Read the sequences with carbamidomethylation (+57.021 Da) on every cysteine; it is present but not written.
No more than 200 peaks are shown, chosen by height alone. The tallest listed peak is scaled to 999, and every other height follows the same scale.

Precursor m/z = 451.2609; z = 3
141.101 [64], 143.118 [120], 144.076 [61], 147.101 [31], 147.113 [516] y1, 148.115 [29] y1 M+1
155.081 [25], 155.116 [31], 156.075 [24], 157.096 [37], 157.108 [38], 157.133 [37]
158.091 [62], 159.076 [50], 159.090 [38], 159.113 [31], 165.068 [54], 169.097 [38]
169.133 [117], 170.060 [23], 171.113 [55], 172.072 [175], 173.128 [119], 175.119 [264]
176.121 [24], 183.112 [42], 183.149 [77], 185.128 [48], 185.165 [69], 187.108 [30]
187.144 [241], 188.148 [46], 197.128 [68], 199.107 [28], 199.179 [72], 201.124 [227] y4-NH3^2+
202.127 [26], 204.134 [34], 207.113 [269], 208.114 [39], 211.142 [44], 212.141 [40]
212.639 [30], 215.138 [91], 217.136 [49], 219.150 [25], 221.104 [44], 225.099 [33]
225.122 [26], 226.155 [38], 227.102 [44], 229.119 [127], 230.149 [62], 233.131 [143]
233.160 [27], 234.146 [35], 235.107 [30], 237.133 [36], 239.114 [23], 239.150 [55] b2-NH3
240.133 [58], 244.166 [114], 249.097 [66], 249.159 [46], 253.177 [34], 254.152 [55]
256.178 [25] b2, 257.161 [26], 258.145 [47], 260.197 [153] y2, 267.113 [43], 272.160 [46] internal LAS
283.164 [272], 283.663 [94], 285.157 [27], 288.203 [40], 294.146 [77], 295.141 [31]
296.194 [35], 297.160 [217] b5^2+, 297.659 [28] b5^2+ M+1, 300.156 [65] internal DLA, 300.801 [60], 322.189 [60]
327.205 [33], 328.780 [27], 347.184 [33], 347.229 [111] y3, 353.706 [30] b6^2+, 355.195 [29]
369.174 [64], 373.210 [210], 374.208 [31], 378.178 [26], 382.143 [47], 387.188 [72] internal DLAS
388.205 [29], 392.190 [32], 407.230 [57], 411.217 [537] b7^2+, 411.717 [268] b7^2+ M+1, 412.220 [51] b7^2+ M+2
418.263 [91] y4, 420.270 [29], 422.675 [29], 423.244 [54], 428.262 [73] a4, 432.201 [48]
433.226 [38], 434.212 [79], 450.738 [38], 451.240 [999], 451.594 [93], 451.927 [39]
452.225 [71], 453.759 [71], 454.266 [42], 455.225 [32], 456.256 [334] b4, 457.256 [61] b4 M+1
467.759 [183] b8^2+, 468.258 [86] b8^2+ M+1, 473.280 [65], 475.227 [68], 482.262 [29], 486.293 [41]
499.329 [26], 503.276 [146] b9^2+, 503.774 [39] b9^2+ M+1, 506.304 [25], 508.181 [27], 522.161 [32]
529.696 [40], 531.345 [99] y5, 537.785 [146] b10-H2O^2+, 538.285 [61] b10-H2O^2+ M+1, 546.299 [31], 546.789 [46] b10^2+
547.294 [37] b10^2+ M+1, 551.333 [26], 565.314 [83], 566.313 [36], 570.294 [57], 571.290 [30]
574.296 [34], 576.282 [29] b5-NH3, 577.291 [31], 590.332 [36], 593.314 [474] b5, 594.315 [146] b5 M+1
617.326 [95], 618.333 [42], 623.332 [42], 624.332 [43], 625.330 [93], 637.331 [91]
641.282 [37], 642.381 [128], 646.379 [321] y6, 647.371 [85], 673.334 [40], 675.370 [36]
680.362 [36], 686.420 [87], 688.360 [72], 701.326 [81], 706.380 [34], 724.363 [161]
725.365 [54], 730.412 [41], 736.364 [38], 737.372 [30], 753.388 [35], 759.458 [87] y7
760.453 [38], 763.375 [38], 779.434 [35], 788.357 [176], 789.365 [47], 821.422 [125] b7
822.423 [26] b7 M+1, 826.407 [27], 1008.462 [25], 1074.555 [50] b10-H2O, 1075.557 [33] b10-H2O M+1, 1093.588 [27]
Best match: VRAEHLDLASLK, probability 0.99
Formula: C59H102N18O18 | Calculated monoisotopic mass: 1350.7619 Da | Precursor mass error: -0.8 ppm | Explained intensity: 35% | Cleavages seen: 9 of 11 | Stretches of unproven order: V1-R2, A3-E4

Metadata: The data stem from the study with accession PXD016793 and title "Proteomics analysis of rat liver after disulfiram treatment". The sample is from Rattus norvegicus. Recorded for this sample: strain: Sprague-Dawley; material: liver; treatment: disulfiram; dose: 100 mg/kg body weight; medium: standard diet; time: 12 weeks. The digestion used trypsin. Run on Q Exactive, fragmented with HCD.